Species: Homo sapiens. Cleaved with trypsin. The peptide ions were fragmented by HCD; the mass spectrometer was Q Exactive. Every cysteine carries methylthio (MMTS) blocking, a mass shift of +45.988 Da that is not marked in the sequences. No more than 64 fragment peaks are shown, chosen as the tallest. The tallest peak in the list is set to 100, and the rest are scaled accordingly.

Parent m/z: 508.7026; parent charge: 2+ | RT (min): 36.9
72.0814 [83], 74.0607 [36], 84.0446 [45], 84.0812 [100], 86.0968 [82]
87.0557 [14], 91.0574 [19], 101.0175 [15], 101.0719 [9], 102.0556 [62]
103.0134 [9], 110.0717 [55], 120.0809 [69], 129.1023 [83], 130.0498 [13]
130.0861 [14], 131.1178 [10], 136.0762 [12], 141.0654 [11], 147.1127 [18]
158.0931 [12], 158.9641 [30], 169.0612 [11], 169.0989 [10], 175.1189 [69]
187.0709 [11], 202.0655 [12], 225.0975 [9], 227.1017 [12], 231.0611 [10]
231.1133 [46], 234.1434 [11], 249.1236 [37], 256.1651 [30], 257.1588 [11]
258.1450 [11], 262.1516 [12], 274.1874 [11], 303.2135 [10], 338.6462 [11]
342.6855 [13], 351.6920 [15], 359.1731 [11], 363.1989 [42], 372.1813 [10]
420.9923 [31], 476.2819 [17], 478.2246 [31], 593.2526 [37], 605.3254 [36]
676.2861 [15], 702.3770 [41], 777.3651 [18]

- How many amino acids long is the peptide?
  Peptide length = 8 residues.

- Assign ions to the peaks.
  175.1189	y1 +R
262.1516	y2 +S
363.1989	y3 +T
478.2246	y4 +D
593.2526	y5 +D
158.0931	y1-NH3
676.2861	y6-CH4SO
102.0556	a1
249.1236	a2
74.0607	imm(T)
84.0446	imm(E-H2O)
120.0809	imm(F)

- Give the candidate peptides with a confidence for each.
  EFM[Oxidation]DDTSR (near certain, 99%)

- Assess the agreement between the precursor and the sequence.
  Theoretical m/z = 508.7031, thus error = -1.0 ppm.

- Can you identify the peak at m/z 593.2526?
  That's y5 at m/z 593.2526, in other words the last 5 residues (DDTSR), charge 1+.